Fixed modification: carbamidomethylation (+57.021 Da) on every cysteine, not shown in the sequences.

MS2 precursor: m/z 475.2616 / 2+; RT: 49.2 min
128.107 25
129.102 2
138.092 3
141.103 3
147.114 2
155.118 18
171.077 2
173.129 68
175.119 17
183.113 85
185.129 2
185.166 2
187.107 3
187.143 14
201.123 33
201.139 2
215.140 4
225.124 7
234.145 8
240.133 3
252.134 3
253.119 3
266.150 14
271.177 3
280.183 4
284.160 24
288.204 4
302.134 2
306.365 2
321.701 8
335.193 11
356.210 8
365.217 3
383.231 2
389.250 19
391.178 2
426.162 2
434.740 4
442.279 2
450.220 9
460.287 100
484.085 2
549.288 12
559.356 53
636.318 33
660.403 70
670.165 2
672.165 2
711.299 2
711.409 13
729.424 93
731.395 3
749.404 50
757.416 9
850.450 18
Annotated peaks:
147.114	y1
234.145	y2
335.193	y3
450.220	y4
549.288	y5
636.318	y6
749.404	y7
850.450	y8
201.123	b2
129.102	y1-H2O
731.395	y7-H2O
183.113	b2-H2O
383.231	b4-H2O
173.129	a2
302.134	internal-SVD
Candidates:
1. VTLSVDTSK (firm, 99%)
Share of listed intensity explained: 38%
Bond coverage: 8 of 8
Precursor neutral mass: 948.509 Da
Order not fixed by the main ion series: none

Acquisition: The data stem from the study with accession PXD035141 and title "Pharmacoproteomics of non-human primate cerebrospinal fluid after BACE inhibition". Species: Macaca mulatta. Sample conditions: material: cerebrospinal fluid. Proteins were proteolysed with trypsin. Recorded with HCD fragmentation (instrument: Q Exactive).